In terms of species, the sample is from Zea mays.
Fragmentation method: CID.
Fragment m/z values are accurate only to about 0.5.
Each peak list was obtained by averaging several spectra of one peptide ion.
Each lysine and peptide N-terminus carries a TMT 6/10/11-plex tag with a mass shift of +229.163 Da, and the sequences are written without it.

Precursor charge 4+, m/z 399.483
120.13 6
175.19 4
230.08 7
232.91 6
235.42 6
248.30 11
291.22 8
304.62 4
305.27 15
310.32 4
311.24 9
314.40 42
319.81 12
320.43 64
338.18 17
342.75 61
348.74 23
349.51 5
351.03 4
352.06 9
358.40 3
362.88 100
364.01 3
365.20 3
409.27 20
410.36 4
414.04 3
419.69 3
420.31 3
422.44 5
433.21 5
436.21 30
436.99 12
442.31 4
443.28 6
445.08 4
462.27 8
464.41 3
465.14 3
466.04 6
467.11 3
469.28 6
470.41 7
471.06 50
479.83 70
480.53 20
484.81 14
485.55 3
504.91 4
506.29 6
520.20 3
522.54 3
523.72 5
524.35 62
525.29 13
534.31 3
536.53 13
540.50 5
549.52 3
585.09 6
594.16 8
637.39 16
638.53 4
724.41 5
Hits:
1. KHFSIDAYR | 99%
Modified residues: only the fixed ones
Molecular formula: C68[13C]8H117N17[15N]2O18
Theoretical neutral mass: 1593.9033 Da
Matched intensity: 54%
Bond coverage: 6 of 8
Peaks accounted for:
ion	m/z
y6 2+ or b2 2+	362.88
b4 2+	479.83
b4 3+	320.43
y4	524.35
b4-H2O 2+	471.06
y7 2+ or b3 2+	436.21
y3	409.27
y2	338.18
y5	637.39
b5 2+	536.53
y4 13C	525.29
immonium F	120.13
y5 13C	638.53
y3 13C	410.36
y8 2+	504.91
y1	175.19